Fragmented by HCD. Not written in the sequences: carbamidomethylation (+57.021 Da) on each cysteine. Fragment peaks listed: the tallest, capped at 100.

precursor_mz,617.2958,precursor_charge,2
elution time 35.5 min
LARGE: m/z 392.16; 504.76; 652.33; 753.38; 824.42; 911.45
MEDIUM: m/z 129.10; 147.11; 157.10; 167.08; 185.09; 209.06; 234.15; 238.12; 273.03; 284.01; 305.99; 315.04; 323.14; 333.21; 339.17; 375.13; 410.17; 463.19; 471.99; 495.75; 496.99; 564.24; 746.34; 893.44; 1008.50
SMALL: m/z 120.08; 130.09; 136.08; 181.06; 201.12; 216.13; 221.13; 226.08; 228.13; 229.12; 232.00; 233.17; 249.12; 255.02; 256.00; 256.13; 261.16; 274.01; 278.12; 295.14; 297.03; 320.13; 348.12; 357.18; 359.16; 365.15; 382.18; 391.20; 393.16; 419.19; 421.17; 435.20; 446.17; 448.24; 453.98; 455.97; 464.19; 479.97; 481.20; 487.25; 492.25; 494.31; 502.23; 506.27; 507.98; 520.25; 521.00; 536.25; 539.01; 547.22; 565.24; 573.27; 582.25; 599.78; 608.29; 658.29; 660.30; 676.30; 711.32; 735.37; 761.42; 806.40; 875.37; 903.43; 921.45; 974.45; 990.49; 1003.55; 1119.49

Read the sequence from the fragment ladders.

Precursor record: m/z 617.2958 | charge 2+ | neutral mass 1232.577 Da.

y ions in order from the C-terminus, measured from water plus a proton (19.018):
y1 147.11: +128.09 = K
y2 234.15: +87.04 = S
y3 333.21: +99.06 = V
y4 448.24: +115.03 = D
y6 652.33: +204.09 = a mass that would fit F + G
y7 753.38: +101.05 = T
y8 824.42: +71.04 = A
y9 911.45: +87.03 = S
y10 1008.50: +97.05 = P
The gap from the last y ion to the whole peptide (MH+) is 225.08, which corresponds to an unresolved gap

b series, reading in from the N-terminus, initial value a proton (1.007):
b(n) 226.08: +225.07 = an unresolved gap
b(n) 323.14: +97.06 = P
b(n) 410.17: +87.03 = S
b(n) 481.20: +71.03 = A
b(n) 582.25: +101.05 = T

From these steps alone: <225.07>PSAT<204.09>DVSK.

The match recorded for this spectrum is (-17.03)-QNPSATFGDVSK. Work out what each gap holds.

- (-17.03)-QN: calculated 225.075, observed 225.07
- FG: calculated 204.090, observed 204.09
Peptide mass: 1232.567 Da (calculated).

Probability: 99%
Fragment matches: imm. F at 120.08; y1-H2O at 129.10; y1-NH3 at 130.09; y1 at 147.11; int. PS-CO at 157.10; int. PS-H2O at 167.08; int. PS at 185.09; b2-NH3 at 209.06; y2-H2O at 216.13; int. TF-CO at 221.13; b2 at 226.08; y2 at 234.15; int. PSA-H2O at 238.12; int. TF at 249.12; int. PSA at 256.13; a3 at 295.14; int. FGD at 320.13; b3 at 323.14; y3 at 333.21; int. PSAT at 357.18; int. GDVS at 359.16; a4 at 382.18; b4-H2O at 392.16; b4 at 410.17; int. TFGD at 421.17; y4 at 448.24; b5-H2O at 463.19; b5 at 481.20; y5-H2O at 487.25; y10-H2O++ at 495.75; y10++ at 504.76; b6-H2O at 564.24; b6 at 582.25; prec-H2O++ at 608.29; y6 at 652.33; b7-H2O at 711.32; y7-H2O at 735.37; y7 at 753.38; y8-H2O at 806.40; y8 at 824.42; y9-H2O at 893.44; y9 at 911.45; y10-H2O at 990.49; y10 at 1008.50